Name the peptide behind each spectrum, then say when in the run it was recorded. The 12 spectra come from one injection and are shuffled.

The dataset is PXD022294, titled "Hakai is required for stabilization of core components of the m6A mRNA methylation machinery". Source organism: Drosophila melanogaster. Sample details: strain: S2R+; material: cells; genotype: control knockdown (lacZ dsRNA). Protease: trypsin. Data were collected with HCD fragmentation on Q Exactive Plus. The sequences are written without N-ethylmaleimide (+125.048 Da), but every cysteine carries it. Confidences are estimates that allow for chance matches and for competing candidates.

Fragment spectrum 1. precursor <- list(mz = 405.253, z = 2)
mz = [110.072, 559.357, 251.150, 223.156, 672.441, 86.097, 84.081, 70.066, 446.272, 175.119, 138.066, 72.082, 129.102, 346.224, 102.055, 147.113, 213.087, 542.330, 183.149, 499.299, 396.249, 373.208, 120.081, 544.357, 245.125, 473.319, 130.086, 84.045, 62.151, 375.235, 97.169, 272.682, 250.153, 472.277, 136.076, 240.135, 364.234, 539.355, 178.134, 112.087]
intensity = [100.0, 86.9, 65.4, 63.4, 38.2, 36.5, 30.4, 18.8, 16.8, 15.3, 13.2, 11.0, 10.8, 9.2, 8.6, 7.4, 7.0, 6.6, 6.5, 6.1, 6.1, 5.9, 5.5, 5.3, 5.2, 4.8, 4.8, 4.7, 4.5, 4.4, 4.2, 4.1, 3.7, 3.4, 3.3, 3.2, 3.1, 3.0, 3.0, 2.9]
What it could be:
1. HLLAISR, 99%
Fragment ions: imm. H = 110.072, y5 = 559.357, b2 = 251.150, a2 = 223.156, y6 = 672.441, imm. L/I = 86.097, y4 = 446.272, y1 = 175.119, b3-H2O = 346.224, y5-NH3 = 542.330, precursor-H2O 2+ = 396.249, y2-NH3 = 245.125, y3 = 375.235, b3 = 364.234, imm. R-NH3 = 112.087
Elution time: 62.1 minutes

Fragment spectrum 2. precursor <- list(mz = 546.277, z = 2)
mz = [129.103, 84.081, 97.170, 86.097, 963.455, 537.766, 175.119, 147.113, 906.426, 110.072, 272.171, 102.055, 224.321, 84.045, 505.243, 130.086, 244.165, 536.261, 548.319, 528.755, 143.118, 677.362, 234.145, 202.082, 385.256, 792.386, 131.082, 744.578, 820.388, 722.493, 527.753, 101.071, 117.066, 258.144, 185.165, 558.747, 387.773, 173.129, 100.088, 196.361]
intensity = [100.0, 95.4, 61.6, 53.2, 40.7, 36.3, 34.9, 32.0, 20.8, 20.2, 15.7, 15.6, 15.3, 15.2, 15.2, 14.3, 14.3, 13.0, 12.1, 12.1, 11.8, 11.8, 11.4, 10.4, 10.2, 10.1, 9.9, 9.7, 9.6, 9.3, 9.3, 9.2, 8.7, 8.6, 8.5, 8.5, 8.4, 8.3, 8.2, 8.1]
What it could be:
1. KGNDEYIPR, 99%
Fragment ions: imm. K-NH3 = 84.081, imm. L/I = 86.097, y8 = 963.455, precursor-NH3 2+ = 537.766, y1 = 175.119, y7 = 906.426, y2 = 272.171, imm. E = 102.055, imm. E-H2O = 84.045, y4 = 548.319, y5 = 677.362, y3 = 385.256, y6 = 792.386, b7 = 820.388
Elution time: 45.9 minutes

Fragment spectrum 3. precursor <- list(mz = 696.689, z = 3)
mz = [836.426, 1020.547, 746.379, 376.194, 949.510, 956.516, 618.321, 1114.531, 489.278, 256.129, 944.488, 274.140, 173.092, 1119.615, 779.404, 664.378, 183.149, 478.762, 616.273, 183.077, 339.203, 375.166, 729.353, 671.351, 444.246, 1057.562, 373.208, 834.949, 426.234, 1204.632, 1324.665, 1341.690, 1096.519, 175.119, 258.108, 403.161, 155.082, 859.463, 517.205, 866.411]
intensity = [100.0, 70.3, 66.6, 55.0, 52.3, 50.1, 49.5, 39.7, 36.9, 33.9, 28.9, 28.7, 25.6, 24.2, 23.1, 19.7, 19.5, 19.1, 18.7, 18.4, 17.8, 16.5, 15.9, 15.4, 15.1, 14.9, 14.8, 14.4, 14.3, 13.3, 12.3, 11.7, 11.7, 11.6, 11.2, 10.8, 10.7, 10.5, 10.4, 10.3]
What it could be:
1. EAGYNVIHFTPIQELGGSR, 99%
Fragment ions: y7 = 746.379, y4 = 376.194, y9 = 956.516, y6 = 618.321, b10-H2O = 1114.531, y5 = 489.278, y17 2+ = 944.488, a2 = 173.092, y9 2+ = 478.762, b6-H2O = 616.273, b2-H2O = 183.077, internal-PIQ = 339.203, b7-H2O = 729.353, y12 2+ = 671.351, y10 = 1057.562, y11 = 1204.632, b12-H2O = 1324.665, y12 = 1341.690, y1 = 175.119, b3 = 258.108, b4-H2O = 403.161, y8 = 859.463, b5-H2O = 517.205, b8-H2O = 866.411
Looks chimeric with: SSVVALGDTLFQR/2 at m/z 696.88, with b3 = 274.140, b4 = 373.208, b5 = 444.246, y5 = 664.378, y6 = 779.404, y7 = 836.426, y8 = 949.510, y9 = 1020.547, y10 = 1119.615
Elution time: 168.0 minutes

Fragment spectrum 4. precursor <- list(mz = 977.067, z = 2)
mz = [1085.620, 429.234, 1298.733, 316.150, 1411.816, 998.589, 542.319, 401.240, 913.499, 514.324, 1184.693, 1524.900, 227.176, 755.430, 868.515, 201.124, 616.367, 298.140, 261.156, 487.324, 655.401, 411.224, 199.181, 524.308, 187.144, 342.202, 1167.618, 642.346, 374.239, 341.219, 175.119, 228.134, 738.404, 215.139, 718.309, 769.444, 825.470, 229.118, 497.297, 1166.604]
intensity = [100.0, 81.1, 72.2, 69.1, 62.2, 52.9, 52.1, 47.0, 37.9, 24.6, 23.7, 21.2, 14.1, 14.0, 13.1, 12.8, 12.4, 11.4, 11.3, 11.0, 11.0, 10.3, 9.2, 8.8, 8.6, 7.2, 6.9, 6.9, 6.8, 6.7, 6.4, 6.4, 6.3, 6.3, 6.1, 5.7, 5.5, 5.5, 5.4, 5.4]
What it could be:
1. LSDIIINVSPATIELLNK, 99%
Fragment ions: y10 = 1085.620, b4 = 429.234, y12 = 1298.733, b3 = 316.150, y13 = 1411.816, y9 = 998.589, b5 = 542.319, a4 = 401.240, a5 = 514.324, y11 = 1184.693, y14 = 1524.900, internal-II = 227.176, b8 = 868.515, b2 = 201.124, y5 = 616.367, b3-H2O = 298.140, y2 = 261.156, y4 = 487.324, b6 = 655.401, b4-H2O = 411.224, internal-II-CO = 199.181, b5-H2O = 524.308, internal-TI-CO = 187.144, internal-DII = 342.202, y3 = 374.239, internal-IIN = 341.219, internal-IN = 228.134, internal-TI = 215.139, b7 = 769.444, internal-DI = 229.118
Elution time: 212.4 minutes

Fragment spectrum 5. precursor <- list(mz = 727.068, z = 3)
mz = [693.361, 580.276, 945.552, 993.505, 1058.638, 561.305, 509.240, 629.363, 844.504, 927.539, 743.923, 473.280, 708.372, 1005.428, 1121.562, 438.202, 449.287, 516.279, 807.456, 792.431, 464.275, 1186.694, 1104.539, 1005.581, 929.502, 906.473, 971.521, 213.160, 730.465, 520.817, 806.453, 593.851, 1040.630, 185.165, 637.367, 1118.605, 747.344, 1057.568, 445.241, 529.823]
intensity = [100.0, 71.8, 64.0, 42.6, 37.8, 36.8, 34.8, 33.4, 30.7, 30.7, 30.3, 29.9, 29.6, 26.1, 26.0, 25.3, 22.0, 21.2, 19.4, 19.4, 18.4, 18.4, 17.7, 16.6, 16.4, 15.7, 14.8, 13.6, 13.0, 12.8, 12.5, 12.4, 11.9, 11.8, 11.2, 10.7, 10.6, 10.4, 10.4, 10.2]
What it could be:
1. VIVHPALNTLQSNVLAASM(ox)GK, 99%
Fragment ions: y7 = 693.361, y6 = 580.276, b9 = 945.552, y10 = 993.505, b10 = 1058.638, y5 = 509.240, y7-CH4SO = 629.363, b8 = 844.504, b9-H2O = 927.539, b14 2+ = 743.923, b9 2+ = 473.280, y11 = 1121.562, y4 = 438.202, b4 = 449.287, y6-CH4SO = 516.279, y8 = 792.431, b9-H2O 2+ = 464.275, b11 = 1186.694, y11-NH3 = 1104.539, y10-CH4SO = 929.502, y9 = 906.473, b2 = 213.160, b7 = 730.465, b10-H2O 2+ = 520.817, b11 2+ = 593.851, b10-H2O = 1040.630, a2 = 185.165, b12 2+ = 637.367, y11-CH4SO = 1057.568, y5-CH4SO = 445.241, b10 2+ = 529.823
Looks chimeric with: NRPYTDEELDQIFPPGYK/3 at m/z 728.02, with y5 = 561.305, y6 = 708.372, b6 = 747.344, b8 = 1005.428
Elution time: 154.5 minutes

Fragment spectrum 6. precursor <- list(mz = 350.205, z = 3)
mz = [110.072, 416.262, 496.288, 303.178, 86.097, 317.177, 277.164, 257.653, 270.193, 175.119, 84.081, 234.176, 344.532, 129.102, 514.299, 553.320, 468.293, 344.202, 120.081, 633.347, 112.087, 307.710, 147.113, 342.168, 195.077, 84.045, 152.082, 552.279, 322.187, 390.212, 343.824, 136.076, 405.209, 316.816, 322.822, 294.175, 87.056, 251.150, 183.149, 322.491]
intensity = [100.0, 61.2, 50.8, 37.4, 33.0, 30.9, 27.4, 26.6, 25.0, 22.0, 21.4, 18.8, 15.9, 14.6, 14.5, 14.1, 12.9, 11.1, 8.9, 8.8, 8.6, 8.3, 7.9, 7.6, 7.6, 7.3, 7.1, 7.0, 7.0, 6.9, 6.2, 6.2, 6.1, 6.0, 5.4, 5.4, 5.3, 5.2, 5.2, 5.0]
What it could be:
1. RLPEHLQR, 99%
Fragment ions: imm. H = 110.072, y3 = 416.262, b4 = 496.288, y2 = 303.178, imm. L/I = 86.097, b5 2+ = 317.177, y4 2+ = 277.164, b2 = 270.193, y1 = 175.119, precursor-NH3 3+ = 344.532, y4 = 553.320, a4 = 468.293, precursor-H2O 3+ = 344.202, b5 = 633.347, imm. R-NH3 = 112.087, imm. E-H2O = 84.045, y6 2+ = 390.212, internal-HL = 251.150
Elution time: 31.1 minutes

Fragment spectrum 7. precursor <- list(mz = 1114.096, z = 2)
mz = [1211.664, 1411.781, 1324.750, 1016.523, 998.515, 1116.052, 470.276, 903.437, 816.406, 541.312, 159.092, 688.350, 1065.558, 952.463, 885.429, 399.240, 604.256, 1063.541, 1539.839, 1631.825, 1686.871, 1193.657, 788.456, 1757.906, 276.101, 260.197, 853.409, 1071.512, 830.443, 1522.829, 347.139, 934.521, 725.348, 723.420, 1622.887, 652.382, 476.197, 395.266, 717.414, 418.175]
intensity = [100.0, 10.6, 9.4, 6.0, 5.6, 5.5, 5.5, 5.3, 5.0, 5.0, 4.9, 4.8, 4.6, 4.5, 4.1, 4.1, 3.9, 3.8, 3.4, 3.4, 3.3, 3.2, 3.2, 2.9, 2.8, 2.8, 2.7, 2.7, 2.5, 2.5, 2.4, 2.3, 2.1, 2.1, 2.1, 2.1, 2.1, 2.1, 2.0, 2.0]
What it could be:
1. LVWAAM(ox)QSLPPTQATEQVLK, 99%
Fragment ions: y11 = 1211.664, y13 = 1411.781, y12 = 1324.750, b9 = 1016.523, b9-H2O = 998.515, b4 = 470.276, b8 = 903.437, b7 = 816.406, b5 = 541.312, imm. W = 159.092, b6 = 688.350, b8-H2O = 885.429, b3 = 399.240, y14 = 1539.839, y15 = 1686.871, y11-H2O = 1193.657, y7 = 788.456, y16 = 1757.906, internal-M(ox)Q = 276.101, y2 = 260.197, internal-AM(ox)Q = 347.139, internal-WAAM(ox) = 476.197, y6 = 717.414, internal-AAM(ox)Q = 418.175
Elution time: 171.5 minutes

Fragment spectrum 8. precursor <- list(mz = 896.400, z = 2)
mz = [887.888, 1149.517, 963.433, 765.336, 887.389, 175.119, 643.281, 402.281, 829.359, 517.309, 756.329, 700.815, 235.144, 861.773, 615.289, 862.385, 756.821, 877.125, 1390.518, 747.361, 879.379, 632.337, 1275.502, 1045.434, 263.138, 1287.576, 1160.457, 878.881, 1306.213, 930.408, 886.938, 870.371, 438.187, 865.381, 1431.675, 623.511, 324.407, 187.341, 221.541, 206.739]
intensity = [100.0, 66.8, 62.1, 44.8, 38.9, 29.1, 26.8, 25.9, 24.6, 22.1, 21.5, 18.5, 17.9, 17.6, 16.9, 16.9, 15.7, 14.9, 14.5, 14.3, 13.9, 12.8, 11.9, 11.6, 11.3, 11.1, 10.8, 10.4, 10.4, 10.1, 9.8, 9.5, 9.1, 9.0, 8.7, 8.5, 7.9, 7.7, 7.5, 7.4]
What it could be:
1. YVENHWTDDDDVKR, 99%
Fragment ions: precursor-NH3 2+ = 887.888, y9 = 1149.517, y8 = 963.433, y12 2+ = 765.336, precursor-H2O 2+ = 887.389, y1 = 175.119, b5 = 643.281, y3 = 402.281, b6 = 829.359, y4 = 517.309, y12-H2O 2+ = 756.329, y11 2+ = 700.815, a2 = 235.144, a5 = 615.289, y7 = 862.385, y12-NH3 2+ = 756.821, b11 = 1390.518, y6 = 747.361, y5 = 632.337, b10 = 1275.502, b8 = 1045.434, b2 = 263.138, b9 = 1160.457, b7 = 930.408, internal-NHW = 438.187
Elution time: 64.3 minutes

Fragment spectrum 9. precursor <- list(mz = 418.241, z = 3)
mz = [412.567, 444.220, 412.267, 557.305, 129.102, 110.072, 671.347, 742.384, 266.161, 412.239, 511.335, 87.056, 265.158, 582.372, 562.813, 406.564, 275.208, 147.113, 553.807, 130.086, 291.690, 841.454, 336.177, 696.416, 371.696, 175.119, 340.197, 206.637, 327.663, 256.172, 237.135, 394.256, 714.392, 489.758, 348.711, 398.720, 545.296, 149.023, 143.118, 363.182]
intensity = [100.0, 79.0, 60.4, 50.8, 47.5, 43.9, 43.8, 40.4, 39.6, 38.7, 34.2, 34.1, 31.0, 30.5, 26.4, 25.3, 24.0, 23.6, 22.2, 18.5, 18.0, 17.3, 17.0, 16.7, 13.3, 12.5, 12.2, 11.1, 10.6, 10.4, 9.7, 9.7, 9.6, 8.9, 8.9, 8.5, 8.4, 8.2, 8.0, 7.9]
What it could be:
1. TRGELNAVHKK, 99%
Fragment ions: precursor-NH3 3+ = 412.567, b4 = 444.220, y3 = 412.267, b5 = 557.305, y1-H2O = 129.102, imm. H = 110.072, b6 = 671.347, b7 = 742.384, internal-HK = 266.161, precursor-H2O 3+ = 412.239, y4 = 511.335, imm. N = 87.056, y5 = 582.372, y2 = 275.208, y1 = 147.113, b10 2+ = 553.807, y1-NH3 = 130.086, y5 2+ = 291.690, b8 = 841.454, b6 2+ = 336.177, y6 = 696.416, b7 2+ = 371.696, y6-NH3 2+ = 340.197, y3 2+ = 206.637, b6-NH3 2+ = 327.663, y4 2+ = 256.172, internal-VH = 237.135, y3-H2O = 394.256, a7 = 714.392, b9 2+ = 489.758, y6 2+ = 348.711, b10-NH3 2+ = 545.296, b7-NH3 2+ = 363.182
Elution time: 12.3 minutes

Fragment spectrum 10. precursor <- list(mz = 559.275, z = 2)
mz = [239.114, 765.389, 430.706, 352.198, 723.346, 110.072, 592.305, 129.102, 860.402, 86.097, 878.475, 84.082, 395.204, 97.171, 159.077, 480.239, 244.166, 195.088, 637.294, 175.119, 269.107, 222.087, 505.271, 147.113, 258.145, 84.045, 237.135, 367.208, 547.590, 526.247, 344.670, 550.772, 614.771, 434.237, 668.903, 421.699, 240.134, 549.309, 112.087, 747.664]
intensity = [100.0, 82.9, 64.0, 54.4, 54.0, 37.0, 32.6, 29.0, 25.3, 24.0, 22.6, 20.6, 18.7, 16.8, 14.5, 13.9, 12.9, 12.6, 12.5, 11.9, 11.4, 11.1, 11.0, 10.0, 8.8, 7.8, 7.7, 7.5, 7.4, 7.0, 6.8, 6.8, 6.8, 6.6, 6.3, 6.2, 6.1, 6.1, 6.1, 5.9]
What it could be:
1. SAVHMSASTAR, 99%
Fragment ions: y8 2+ = 430.706, y7 = 723.346, imm. H = 110.072, y6 = 592.305, y8 = 860.402, b4 = 395.204, b2 = 159.077, y9 2+ = 480.239, y1 = 175.119, y5 = 505.271, b3 = 258.145, a4 = 367.208, b5 = 526.247, y4 = 434.237, y8-H2O 2+ = 421.699, b3-H2O = 240.134, imm. R-NH3 = 112.087
Elution time: 27.2 minutes

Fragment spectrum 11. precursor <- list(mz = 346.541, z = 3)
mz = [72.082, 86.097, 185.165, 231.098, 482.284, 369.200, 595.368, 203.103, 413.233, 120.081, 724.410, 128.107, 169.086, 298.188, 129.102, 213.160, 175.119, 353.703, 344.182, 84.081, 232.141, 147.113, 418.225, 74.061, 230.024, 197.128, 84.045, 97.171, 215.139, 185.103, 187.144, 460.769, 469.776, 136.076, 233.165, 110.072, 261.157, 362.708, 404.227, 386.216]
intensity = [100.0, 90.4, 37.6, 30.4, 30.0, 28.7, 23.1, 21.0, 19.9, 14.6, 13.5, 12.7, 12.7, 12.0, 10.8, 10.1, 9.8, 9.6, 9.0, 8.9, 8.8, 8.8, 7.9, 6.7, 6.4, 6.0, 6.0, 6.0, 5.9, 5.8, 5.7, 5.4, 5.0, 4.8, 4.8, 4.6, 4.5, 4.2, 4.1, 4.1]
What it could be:
1. VLTEIIHGR, 99%
Fragment ions: imm. V = 72.082, imm. L/I = 86.097, a2 = 185.165, internal-TE = 231.098, y4 = 482.284, y3 = 369.200, y5 = 595.368, internal-TE-CO = 203.103, y7 2+ = 413.233, y6 = 724.410, y5 2+ = 298.188, b2 = 213.160, y1 = 175.119, y6-H2O 2+ = 353.703, internal-LTE = 344.182, y2 = 232.141, imm. T = 74.061, internal-LT-H2O = 197.128, imm. E-H2O = 84.045, internal-LT = 215.139, y3 2+ = 185.103, internal-LT-CO = 187.144, y8-H2O 2+ = 460.769, y8 2+ = 469.776, imm. H = 110.072, y6 2+ = 362.708, y7-H2O 2+ = 404.227
Elution time: 83.1 minutes

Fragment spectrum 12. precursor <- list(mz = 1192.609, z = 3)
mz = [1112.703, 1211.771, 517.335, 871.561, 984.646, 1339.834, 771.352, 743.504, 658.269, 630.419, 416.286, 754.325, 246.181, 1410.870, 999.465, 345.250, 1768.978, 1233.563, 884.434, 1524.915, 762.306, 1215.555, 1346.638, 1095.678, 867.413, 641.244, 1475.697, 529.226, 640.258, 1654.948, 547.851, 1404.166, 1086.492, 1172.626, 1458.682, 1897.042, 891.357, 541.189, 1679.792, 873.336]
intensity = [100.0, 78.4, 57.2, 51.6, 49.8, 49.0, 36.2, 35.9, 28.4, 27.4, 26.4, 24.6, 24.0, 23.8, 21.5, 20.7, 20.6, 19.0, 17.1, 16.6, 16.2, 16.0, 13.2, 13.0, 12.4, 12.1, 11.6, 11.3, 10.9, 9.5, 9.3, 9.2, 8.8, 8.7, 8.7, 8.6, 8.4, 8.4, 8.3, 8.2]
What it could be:
1. IDNADELLDSFLEGFQDENAQVQLQLLTAVVK, 99%
Fragment ions: y10 = 1112.703, y11 = 1211.771, y5 = 517.335, y8 = 871.561, y9 = 984.646, y12 = 1339.834, b7 = 771.352, y7 = 743.504, b6 = 658.269, y6 = 630.419, y4 = 416.286, b7-NH3 = 754.325, y2 = 246.181, y13 = 1410.870, b9 = 999.465, y3 = 345.250, y16 = 1768.978, b11 = 1233.563, b8 = 884.434, y14 = 1524.915, b11-H2O = 1215.555, b12 = 1346.638, y10-NH3 = 1095.678, b8-NH3 = 867.413, b6-NH3 = 641.244, b13 = 1475.697, b5 = 529.226, b6-H2O = 640.258, y10-H2O 2+ = 547.851, b10 = 1086.492, y17 = 1897.042, b15 = 1679.792
Elution time: 220.2 minutes